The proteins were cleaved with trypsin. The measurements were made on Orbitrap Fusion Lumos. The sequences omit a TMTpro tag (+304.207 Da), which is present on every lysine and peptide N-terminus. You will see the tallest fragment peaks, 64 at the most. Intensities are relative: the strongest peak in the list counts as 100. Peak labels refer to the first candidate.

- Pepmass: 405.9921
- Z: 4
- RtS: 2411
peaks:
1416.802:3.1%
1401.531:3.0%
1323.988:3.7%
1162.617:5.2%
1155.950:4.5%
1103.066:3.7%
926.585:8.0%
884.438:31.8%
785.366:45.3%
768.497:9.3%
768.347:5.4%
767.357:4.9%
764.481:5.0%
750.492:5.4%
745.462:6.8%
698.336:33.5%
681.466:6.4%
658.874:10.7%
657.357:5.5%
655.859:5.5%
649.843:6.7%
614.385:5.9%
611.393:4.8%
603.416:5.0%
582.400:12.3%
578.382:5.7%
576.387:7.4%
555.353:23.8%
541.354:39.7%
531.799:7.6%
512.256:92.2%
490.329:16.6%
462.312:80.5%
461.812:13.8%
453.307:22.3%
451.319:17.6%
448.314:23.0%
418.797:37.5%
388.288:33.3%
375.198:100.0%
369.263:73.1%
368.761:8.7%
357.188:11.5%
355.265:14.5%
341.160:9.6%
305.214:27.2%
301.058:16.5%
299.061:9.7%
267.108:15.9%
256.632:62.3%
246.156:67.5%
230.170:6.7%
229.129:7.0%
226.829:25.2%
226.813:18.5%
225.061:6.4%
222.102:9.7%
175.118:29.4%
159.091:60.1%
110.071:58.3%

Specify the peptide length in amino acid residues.
The peptide has 8 residues.

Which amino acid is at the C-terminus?
Arginine, written R.

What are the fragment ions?
y1 +R: 175.118
y2 +A: 246.156
y3 +E: 375.198
y4 +H: 512.256
y4^2: 256.632
y5 +W: 698.336
y6 +S: 785.366
y7 +V: 884.438
b1^2 +K: 369.263
b2^2 +V: 418.797
b3^2 +S: 462.312
b4^2 +W: 555.353
y2-NH3: 229.129
y3-H2O: 357.188
y5-NH3^2: 341.160
y6-H2O: 767.357
y6-NH3: 768.347
b3-H2O^2: 453.307
internal-HE: 267.108
Imm-H: 110.071
Imm-W: 159.091
whole tag: 305.214

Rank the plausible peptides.
KVSWHEAR
Confidence: near certain